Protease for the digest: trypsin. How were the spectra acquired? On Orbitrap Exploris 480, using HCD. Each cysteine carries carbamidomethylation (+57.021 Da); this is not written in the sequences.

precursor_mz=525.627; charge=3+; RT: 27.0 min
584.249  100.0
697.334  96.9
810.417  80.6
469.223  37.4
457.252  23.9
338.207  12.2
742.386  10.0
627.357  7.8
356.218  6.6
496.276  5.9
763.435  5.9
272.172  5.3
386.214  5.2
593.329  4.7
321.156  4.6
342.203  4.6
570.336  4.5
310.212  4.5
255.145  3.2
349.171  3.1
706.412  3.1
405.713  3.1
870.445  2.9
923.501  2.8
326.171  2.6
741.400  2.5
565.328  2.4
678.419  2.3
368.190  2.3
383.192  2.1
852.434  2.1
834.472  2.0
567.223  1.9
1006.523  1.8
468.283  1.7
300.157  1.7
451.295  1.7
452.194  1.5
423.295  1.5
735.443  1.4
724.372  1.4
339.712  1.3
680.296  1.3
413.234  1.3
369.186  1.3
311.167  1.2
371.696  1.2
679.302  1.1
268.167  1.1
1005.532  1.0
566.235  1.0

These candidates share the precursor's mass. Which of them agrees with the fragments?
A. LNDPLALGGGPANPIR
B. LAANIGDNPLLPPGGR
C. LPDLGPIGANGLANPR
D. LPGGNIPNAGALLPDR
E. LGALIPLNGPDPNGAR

The answer is C, LPDLGPIGANGLANPR. b and y ions matched in the spectrum: 2 for A, 1 for B, 13 for C, 1 for D and 0 for E.

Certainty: 0.99
Assigned peaks: 272.17 -> y2 | 386.21 -> y3 | 457.25 -> y4 | 570.34 -> y5 | 627.36 -> y6 | 741.40 -> y7 | 326.17 -> b3 | 496.28 -> b5 | 593.33 -> b6 | 706.41 -> b7 | 763.44 -> b8 | 834.47 -> b9 | 1005.53 -> b11 | 255.15 -> y2-NH3 | 369.19 -> y3-NH3 | 724.37 -> y7-NH3 | 852.43 -> y9-NH3 | 468.28 -> a5 | 678.42 -> a7 | 735.44 -> a8